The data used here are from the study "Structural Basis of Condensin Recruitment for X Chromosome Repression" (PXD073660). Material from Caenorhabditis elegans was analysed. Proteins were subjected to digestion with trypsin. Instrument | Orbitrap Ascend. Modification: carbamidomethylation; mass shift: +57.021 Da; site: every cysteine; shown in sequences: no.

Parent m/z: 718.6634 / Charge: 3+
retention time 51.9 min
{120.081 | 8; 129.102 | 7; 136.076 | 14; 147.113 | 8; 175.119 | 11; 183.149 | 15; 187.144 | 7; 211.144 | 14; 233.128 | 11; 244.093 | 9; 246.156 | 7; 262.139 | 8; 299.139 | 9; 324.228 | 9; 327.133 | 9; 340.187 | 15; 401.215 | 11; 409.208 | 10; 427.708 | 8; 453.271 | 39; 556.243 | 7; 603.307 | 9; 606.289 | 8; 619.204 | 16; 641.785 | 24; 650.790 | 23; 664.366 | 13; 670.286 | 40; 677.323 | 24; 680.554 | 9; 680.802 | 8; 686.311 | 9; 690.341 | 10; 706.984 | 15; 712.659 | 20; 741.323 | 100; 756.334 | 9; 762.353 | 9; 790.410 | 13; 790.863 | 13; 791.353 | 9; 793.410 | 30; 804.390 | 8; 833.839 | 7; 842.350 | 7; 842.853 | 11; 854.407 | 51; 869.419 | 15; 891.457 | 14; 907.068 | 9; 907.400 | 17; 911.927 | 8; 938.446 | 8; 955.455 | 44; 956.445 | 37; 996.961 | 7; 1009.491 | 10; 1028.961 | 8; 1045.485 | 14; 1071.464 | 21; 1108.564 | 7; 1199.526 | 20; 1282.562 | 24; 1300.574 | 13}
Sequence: LPIEPNEM[Dioxidation]DQTLANM[Oxidation]FDK - 85%
Error: +1.3 ppm; Intensity explained: 67%; Cleavages seen: 15 of 17; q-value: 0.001; Protein's organism: Caenorhabditis elegans; Precursor neutral mass: 2152.968 Da
Explained peaks:
mz,ion
741.323,y6
854.407,y7
955.455,y8
670.286,y5
453.271,b4
956.445,b8
793.410,b7
677.323,y6-CH4SO
1282.562,b11-H2O
1071.464,b9
712.659,precursor-H2O+++
1199.526,b10
619.204,PNEM[Dioxidation]D internal
340.187,PIE internal
183.149,a2
211.144,b2
891.457,y8-CH4SO
1300.574,b11
790.410,y7-CH4SO
664.366,b6
842.853,y14-H2O++ M+1
409.208,y3
327.133,y5-NH3++
324.228,b3
244.093,NE internal
147.113,y1
606.289,y5-CH4SO
427.708,y7++
262.139,y2
120.081,imm. F
842.350,y14-H2O++
556.243,y4
129.102,y1-H2O